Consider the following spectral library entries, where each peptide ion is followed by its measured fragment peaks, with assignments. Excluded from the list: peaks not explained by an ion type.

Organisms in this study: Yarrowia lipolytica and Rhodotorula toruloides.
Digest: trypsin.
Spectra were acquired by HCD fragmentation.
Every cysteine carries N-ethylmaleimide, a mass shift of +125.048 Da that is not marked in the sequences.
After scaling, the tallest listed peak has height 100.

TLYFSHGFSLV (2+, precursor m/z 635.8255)
110.0700 [4][imm(H)] 118.0854 [9][y1] 120.0795 [11][imm(F)]
136.0743 [22][imm(Y)] 173.1277 [10][internal-SL-28] 187.1429 [100][a2]
201.1234 [8][internal-SL] 215.1374 [34][b2] 231.1698 [8][y2]
535.2286 [6][internal-YFSH] 746.3814 [11][y7] 893.4435 [23][y8]
953.4471 [17][b8] 1022.4761 [20][b9-18] 1040.4825 [28][b9]
1056.5135 [90][y9] 1135.5558 [14][b10-18] 1153.5653 [12][b10]
How sure: very high

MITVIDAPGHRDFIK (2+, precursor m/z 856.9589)
201.1223 [19][internal-TV] 217.1357 [30][a2] 245.1313 [15][b2]
328.1674 [28][b3-18] 346.1796 [26][b3] 427.2357 [37][b4-18]
445.2470 [16][b4] 634.8406 [12][y11^2] 734.8962 [36][y13^2]
783.9054 [27][b14^2] 847.9589 [13][precursor-18^2] 969.5281 [72][y8]
1040.5621 [100][y9] 1155.5897 [73][y10] 1268.6774 [48][y11]
1367.7280 [15][y12] 1468.7843 [22][y13]
How sure: very high